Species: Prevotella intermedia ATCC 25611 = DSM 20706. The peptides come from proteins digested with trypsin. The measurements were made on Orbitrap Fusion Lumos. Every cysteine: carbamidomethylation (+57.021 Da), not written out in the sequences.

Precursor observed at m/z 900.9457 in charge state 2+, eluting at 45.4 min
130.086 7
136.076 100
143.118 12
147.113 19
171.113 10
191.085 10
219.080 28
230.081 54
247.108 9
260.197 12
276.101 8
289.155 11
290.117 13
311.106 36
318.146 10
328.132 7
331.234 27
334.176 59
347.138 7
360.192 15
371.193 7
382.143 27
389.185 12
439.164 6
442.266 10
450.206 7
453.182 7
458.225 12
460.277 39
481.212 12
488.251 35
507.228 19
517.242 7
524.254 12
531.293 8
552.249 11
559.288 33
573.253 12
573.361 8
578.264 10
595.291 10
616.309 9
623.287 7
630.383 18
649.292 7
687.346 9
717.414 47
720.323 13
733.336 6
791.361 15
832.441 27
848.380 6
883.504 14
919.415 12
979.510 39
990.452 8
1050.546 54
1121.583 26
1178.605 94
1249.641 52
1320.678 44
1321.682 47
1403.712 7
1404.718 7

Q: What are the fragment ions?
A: {"147.113": "y1", "260.197": "y2", "331.234": "y3", "460.277": "y4", "573.361": "y5", "630.383": "y6", "717.414": "y7", "832.441": "y8", "979.510": "y9", "1050.546": "y10", "1121.583": "y11", "1178.605": "y12", "1249.641": "y13", "1320.678": "y14", "171.113": "b2", "334.176": "b3", "481.212": "b4", "552.249": "b5", "623.287": "b6", "130.086": "y1-NH3", "442.266": "y4-H2O", "1403.712": "y15-CH4SO", "488.251": "b5-CH4SO", "559.288": "b6-CH4SO", "616.309": "b7-CH4SO", "687.346": "b8-CH4SO", "733.336": "b8-H2O", "143.118": "a2", "524.254": "a5", "595.291": "a6", "191.085": "internal-M[Oxidation]A-CO", "219.080": "internal-M[Oxidation]A", "290.117": "internal-M[Oxidation]AA", "311.106": "internal-YM[Oxidation]", "347.138": "internal-M[Oxidation]AAG", "371.193": "internal-GIEA", "382.143": "internal-YM[Oxidation]A", "453.182": "internal-YM[Oxidation]AA", "136.076": "imm. Y", "1321.682": "y14 isotope", "1404.718": "y15-CH4SO isotope"}

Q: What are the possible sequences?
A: GLYM[Oxidation]AAGAAFDSGIEAIK
Match confidence: 99%
Other candidates: none

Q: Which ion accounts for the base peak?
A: The ion observed at m/z 136.076 is imm. Y. It represents the immonium ion of tyrosine.

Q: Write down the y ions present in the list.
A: y1, y2, y3, y4, y5, y6, y7, y8, y9, y10, y11, y12, y13 and y14.

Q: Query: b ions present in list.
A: b2, b3, b4, b5 and b6.